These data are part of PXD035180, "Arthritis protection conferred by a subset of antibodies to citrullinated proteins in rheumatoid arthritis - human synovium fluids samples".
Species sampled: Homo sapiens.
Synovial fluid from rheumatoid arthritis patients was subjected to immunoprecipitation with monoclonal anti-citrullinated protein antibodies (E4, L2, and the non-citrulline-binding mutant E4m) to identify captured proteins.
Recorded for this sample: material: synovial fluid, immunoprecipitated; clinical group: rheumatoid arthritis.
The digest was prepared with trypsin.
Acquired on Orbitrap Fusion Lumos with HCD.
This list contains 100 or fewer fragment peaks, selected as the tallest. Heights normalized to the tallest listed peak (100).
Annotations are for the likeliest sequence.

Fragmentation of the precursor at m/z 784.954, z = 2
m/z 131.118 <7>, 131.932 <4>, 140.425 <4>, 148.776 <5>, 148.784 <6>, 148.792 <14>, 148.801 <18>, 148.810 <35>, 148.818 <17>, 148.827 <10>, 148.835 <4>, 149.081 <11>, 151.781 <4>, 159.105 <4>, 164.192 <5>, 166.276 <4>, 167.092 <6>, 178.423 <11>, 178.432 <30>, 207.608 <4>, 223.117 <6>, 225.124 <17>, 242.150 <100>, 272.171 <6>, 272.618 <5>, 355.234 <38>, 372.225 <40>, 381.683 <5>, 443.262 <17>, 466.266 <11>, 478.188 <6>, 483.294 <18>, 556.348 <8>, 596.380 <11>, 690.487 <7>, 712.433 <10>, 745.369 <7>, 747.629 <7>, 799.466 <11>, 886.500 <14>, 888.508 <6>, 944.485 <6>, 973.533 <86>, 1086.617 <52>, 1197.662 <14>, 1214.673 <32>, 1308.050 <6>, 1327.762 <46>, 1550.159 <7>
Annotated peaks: b2 242.150, y11 973.533, y12 1086.617, y14 1327.762, y4 372.225, b3 355.234, y13 1214.673, b4 483.294, y5 443.262, b2-NH3 225.124, y10 886.500, y9 799.466, b5 596.380, b4-NH3 466.266, y8 712.433, y6 556.348
Putative IDs:
* LQLQISSSGVIAPGAK (99%)
PTMs: none
Bonds covered: 10 of 15
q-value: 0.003
Protein's organism: Homo sapiens
Termini: one end was not made by the enzyme
Order taken from the database: L1-Q2, G9-V10, P13-K16